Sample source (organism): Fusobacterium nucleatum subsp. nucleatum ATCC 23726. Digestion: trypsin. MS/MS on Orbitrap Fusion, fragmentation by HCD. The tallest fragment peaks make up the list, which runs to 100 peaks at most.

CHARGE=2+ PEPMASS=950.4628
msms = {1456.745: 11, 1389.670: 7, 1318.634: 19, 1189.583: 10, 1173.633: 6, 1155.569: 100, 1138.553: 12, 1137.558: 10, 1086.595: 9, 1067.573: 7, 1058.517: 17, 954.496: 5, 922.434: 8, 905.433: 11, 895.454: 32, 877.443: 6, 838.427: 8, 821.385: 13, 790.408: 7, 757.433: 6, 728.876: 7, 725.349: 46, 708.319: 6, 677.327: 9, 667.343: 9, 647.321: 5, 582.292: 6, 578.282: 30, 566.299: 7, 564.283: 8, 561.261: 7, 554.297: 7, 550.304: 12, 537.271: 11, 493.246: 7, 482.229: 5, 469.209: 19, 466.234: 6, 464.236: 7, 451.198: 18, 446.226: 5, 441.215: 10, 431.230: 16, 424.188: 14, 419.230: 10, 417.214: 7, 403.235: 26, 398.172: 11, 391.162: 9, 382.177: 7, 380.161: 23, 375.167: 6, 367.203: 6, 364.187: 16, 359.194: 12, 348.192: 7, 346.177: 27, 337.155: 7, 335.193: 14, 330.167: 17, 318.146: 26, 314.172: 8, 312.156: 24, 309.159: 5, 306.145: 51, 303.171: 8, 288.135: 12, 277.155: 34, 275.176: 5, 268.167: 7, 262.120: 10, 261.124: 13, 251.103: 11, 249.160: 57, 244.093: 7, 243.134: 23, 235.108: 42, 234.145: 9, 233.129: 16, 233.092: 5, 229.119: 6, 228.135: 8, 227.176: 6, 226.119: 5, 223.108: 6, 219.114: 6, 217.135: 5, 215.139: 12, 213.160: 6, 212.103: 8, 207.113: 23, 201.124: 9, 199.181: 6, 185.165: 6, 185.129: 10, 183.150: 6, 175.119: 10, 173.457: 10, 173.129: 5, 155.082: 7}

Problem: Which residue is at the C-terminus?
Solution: Lysine, symbol K.

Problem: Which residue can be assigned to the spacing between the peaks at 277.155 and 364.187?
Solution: gap=87.032; residue=serine (S); residue mass=87.032

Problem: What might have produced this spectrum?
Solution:
#1 LYSFAYPYGIFNETSK 99%

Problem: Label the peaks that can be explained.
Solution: 234.145 -> y2 | 249.160 -> a2 | 277.155 -> b2 | 288.135 -> internal SFA-H2O | 306.145 -> internal SFA | 318.146 -> internal PYG | 335.193 -> y3 | 346.177 -> b3-H2O | 364.187 -> b3 | 380.161 -> internal YSF-H2O | 382.177 -> internal FAY | 391.162 -> internal FNE | 398.172 -> internal YSF | 424.188 -> internal YPY | 431.230 -> internal PYGI | 446.226 -> y4-H2O | 464.236 -> y4 | 469.209 -> internal YSFA | 493.246 -> b4-H2O | 554.297 -> a5 | 564.283 -> b5-H2O | 578.282 -> y5 | 582.292 -> b5 | 708.319 -> y6-NH3 | 725.349 -> y6 | 838.427 -> y7 | 877.443 -> y8-H2O | 895.454 -> y8 | 1058.517 -> y9 | 1137.558 -> y10-H2O | 1138.553 -> y10-NH3 | 1155.569 -> y10 | 1318.634 -> y11 | 1389.670 -> y12
Probably co-isolated: LESLPGIGQVDIFGNPDK [z=2] - 243.134 -> b2 | 330.167 -> b3 | 359.194 -> y3 | 677.327 -> y6 | 790.408 -> y7 | 905.433 -> y8 | 1189.583 -> y11 | 1456.745 -> y14